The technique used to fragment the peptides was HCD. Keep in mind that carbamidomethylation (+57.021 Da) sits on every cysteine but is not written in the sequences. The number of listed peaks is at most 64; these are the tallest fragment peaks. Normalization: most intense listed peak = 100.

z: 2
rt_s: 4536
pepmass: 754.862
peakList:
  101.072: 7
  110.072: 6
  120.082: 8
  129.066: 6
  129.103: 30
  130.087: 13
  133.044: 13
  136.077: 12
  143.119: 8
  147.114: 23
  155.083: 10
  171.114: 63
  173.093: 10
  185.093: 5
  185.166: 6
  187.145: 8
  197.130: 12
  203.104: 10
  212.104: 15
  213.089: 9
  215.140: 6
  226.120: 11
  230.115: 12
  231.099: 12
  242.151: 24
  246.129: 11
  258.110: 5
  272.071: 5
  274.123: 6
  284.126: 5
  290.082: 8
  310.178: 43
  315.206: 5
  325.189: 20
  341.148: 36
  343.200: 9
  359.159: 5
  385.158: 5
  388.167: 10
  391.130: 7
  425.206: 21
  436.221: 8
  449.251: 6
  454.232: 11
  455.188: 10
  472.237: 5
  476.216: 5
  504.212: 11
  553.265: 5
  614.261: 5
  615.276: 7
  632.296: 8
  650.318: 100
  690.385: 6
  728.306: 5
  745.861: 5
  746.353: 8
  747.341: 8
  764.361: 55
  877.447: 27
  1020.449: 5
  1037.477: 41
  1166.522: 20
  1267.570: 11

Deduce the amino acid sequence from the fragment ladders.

A precursor at m/z 754.862 with charge 2+ means a neutral mass of 1507.709 Da.

Start at 19.018 (water plus a proton) and follow the y series from the C-terminus:
y1 147.114: +128.096 = K
y2 310.178: +163.064 = Y
y3 425.206: +115.028 = D
y4 553.265: +128.059 = Q
y5 650.318: +97.053 = P
y6 764.361: +114.043 = N
y7 877.447: +113.086 = L/I
y8 1037.477: +160.030 = C(+57.02)
y9 1166.522: +129.045 = E
y10 1267.570: +101.048 = T
Gap between the last y ion and the whole peptide (MH+): 241.15 = maybe L/I + Q; order not shown

Here is the b series, read from the N-terminus and starting from a proton (1.007):
b2 171.114: +170.107 = maybe A + V, or G + L/I; order not shown
b3 242.151: +71.037 = A
b4 343.200: +101.049 = T

Combined: <gap 170.107>ATECLNPQDYK. These steps give only the mass of each gap. Read L as L or I.

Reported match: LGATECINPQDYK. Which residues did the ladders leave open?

LG accounts for the 170.107 gap (calc. 170.106).
Calculated mass 1507.698 Da; observed 1507.709 Da.

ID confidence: near certain
Peak identities: 101.072 (immonium Q), 129.066 (int. GA), 129.103 (y1-H2O), 130.087 (y1-NH3), 133.044 (immonium C(cam)), 136.077 (immonium Y), 143.119 (a2), 147.114 (y1), 155.083 (int. AT-H2O), 171.114 (b2), 173.093 (int. AT), 203.104 (int. TE-CO), 212.104 (int. NP), 213.089 (int. TE-H2O), 226.120 (int. PQ), 230.115 (int. GAT), 231.099 (int. TE), 242.151 (b3), 246.129 (int. CI-CO), 272.071 (int. EC-H2O), 274.123 (int. CI), 290.082 (int. EC), 310.178 (y2), 315.206 (a4), 325.189 (b4-H2O), 341.148 (int. PQD), 343.200 (b4), 359.159 (int. GATE), 388.167 (int. CIN), 391.130 (int. TEC), 425.206 (y3), 454.232 (b5-H2O), 455.188 (int. NPQD), 504.212 (int. TECI), 553.265 (y4), 614.261 (b6-H2O), 650.318 (y5), 745.861 (precursor-H2O++), 746.353 (precursor-NH3++), 747.341 (y6-NH3), 764.361 (y6), 877.447 (y7), 1020.449 (y8-NH3), 1037.477 (y8), 1166.522 (y9), 1267.570 (y10)